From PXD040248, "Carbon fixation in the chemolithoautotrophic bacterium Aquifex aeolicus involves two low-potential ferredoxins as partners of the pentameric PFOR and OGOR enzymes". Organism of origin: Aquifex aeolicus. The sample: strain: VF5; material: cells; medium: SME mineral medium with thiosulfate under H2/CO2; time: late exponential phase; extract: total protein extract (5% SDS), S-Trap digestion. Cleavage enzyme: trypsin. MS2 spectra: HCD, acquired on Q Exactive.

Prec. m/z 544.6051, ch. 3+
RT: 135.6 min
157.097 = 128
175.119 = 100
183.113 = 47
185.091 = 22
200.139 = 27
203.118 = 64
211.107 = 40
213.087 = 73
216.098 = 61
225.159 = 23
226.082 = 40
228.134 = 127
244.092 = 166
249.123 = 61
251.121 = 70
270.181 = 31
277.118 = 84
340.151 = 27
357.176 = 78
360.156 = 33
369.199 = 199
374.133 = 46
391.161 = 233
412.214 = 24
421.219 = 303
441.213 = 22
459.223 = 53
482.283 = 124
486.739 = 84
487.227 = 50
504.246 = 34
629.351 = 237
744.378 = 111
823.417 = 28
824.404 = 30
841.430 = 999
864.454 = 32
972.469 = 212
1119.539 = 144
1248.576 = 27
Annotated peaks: 175.12: y1, 369.20: y3, 482.28: y4, 629.35: y5, 744.38: y6, 841.43: y7, 421.22: y7^2+, 972.47: y8, 486.74: y8^2+, 1119.54: y9, 1248.58: y10, 157.10: b2, 270.18: b3, 823.42: y7-H2O, 824.40: y7-NH3, 412.21: y7-H2O^2+, 185.09: int PD-CO, 200.14: int LN-CO, 213.09: int PD, 216.10: int NE-CO, 226.08: int NE-H2O, 228.13: int LN, 244.09: int NE, 249.12: int EF-CO, 277.12: int EF, 357.18: int LNE, 360.16: int PDF, 391.16: int NEF, 504.25: int LNEF
Sequence: GVLNEFMPDFLGHR - 99%
Formula: C74H110N20O20S; Precursor mass error: +0.5 ppm; Matched intensity: 89%; Cleavages seen: 11 of 13; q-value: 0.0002; Precursor neutral mass: 1630.793 Da; Peptide ends: one end was not made by the enzyme